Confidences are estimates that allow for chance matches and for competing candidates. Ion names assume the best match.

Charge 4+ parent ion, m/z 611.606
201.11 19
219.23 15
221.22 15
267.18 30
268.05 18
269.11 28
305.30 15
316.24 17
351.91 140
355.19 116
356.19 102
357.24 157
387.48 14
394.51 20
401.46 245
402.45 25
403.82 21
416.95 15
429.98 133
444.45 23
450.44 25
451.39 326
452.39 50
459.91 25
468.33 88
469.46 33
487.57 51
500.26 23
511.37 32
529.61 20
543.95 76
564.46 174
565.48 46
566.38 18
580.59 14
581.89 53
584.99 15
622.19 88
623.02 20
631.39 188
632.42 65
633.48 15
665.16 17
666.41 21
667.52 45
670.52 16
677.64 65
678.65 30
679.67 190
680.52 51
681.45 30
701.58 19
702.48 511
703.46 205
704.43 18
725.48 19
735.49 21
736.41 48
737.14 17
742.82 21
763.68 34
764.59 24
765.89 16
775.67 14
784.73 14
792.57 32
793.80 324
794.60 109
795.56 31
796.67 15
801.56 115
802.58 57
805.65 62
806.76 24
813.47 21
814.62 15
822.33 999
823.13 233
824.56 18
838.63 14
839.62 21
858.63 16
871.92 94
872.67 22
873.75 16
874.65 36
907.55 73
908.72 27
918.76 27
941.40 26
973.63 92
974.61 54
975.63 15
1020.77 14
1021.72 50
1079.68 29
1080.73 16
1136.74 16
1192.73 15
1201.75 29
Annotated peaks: 451.39 y1+ +K[iTRAQ8plex], 564.46 y2+ +L, 677.64 y3+ +L, 805.65 y4+ +Q, 918.76 y5+ +I, 459.91 y5++, 622.19 y8++ +PQV, 679.67 y9++ +D, 793.80 y11++ +DI, 822.33 y12++ +G, 871.92 y13++ +V, 468.33 b1+ +[iTRAQ8plex]-Y, 631.39 b2+ +Y, 702.48 b3+ +A, 351.91 b3++, 801.56 b4+ +V, 401.46 b4++, 429.98 b5++ +G, 973.63 b6+ +D, 1201.75 b8+ +ID, 452.39 y1+ M+1, 469.46 b1+ M+1, 565.48 y2+ M+1, 632.42 b2+ M+1, 678.65 y3+ M+1, 703.46 b3+ M+1, 802.58 b4+ M+1, 806.76 y4+ M+1, 974.61 b6+ M+1
Top candidate: [iTRAQ8plex]-YYAVGDIDPQVIQLLK[iTRAQ8plex]
Certainty: 99%
Modifications: an iTRAQ 8-plex tag on the N-terminus and an iTRAQ 8-plex tag on K16 | Formula: C100[13C]14H183N25[15N]2O31 | Calculated mass: 2442.3984 Da | Matched intensity: 66% | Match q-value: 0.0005 | Precursor neutral mass: 2442.395 Da

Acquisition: Source organism: Rattus rattus. The enzyme used for digestion was trypsin. MS instrument: LTQ Orbitrap Velos | fragmentation: CID. Fragment masses are of low resolution, good to about 0.5 m/z.